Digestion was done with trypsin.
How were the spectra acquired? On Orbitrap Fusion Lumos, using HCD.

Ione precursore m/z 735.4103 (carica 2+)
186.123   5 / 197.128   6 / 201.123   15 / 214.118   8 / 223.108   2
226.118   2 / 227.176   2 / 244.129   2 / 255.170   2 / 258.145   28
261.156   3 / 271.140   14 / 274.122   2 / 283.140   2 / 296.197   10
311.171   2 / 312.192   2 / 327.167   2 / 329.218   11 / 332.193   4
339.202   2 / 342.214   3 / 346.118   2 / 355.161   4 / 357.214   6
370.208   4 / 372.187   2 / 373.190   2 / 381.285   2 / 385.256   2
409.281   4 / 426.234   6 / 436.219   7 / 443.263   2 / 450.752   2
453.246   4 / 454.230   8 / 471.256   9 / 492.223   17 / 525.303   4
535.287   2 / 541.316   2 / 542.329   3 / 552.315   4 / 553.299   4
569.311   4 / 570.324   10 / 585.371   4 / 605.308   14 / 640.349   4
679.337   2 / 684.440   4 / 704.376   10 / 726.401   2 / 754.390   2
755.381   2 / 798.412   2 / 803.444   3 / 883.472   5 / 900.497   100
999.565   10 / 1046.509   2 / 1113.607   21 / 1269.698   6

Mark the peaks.
y2 (261.156); y3 (332.193); y4 (492.223); y5 (605.308); y6 (704.376); y7 (803.444); y8 (900.497); y8^2 (450.752); y9 (999.565); y10 (1113.607); y12 (1269.698); b2 (201.123); b3 (258.145); b4 (357.214); b5 (471.256); b6 (570.324); y2-NH3 (244.129); y8-NH3 (883.472); b4-H2O (339.202); b5-H2O (453.246); b5-NH3 (454.230); b6-H2O (552.315); b6-NH3 (553.299); a4 (329.218); a5 (443.263); a6 (542.329); precursor-H2O^2 (726.401); internal-VN-CO (186.123); internal-VP (197.128); internal-VN (214.118); internal-GVN (271.140); internal-LC(+57.02) (274.122); internal-VPV (296.197); internal-NVP (311.171); internal-C(+57.02)AN (346.118); internal-GVNV (370.208); internal-VLC(+57.02) (373.190); internal-PVVL (409.281); internal-PVVLC(+57.02) (569.311); internal-PVVLC(+57.02)A (640.349)

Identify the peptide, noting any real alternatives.
SLGVNVPVVLC(+57.02)ANK (confidence 0.99)

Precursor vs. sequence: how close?
Calculated m/z: 735.4109; error: -0.8 ppm.

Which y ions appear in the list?
y2, y3, y4, y5, y6, y7, y8, y9, y10 and y12.